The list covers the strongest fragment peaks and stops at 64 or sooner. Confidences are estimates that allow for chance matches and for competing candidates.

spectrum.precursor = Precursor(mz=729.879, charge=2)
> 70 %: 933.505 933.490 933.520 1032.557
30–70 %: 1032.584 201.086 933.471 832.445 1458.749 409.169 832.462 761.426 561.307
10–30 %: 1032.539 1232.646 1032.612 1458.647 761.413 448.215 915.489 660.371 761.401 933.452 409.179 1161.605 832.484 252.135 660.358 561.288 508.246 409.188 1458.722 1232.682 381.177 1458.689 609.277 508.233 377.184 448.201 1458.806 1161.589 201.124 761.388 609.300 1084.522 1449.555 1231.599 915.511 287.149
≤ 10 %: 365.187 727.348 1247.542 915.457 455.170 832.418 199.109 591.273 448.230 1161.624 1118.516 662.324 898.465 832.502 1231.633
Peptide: EPAEVTATVLASRD, 99%
Mods: none
Matched intensity: 36%
Bond coverage: 10 of 13
Protein: Intercellular adhesion molecule 3 (ICAM3, P32942)
Position in protein: 169-182
Taxon: Homo sapiens
Observed mass: 1457.743 Da
Peaks accounted for:
* 933.505 = y9+
* 1032.557 = y10+
* 832.445 = y8+
* 1458.749 = precursor+
* 409.169 = b4-H2O+
* 561.307 = y5+
* 1232.646 = y12+
* 761.413 = y7+
* 448.215 = y4+
* 915.489 = y9-H2O+
* 660.371 = y6+
* 1161.605 = y11+
* 508.246 = b5-H2O+
* 609.277 = b6-H2O+
* 377.184 = y3+
* 199.109 = a2+
* 898.465 = b9+

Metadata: Origin (species): Homo sapiens. Recorded for this sample: run type: fraction series; strain: IHW09090; material: HLA-homozygous B lymphoblastoid cells; medium: RPMI with 15% fetal bovine serum and sodium pyruvate; extract: HLA-DQ-bound peptides (SPVL3 antibody affinity eluate); fraction: RP-HPLC fraction 19. Digestion enzyme: none used. Instrument used: TripleTOF 5600.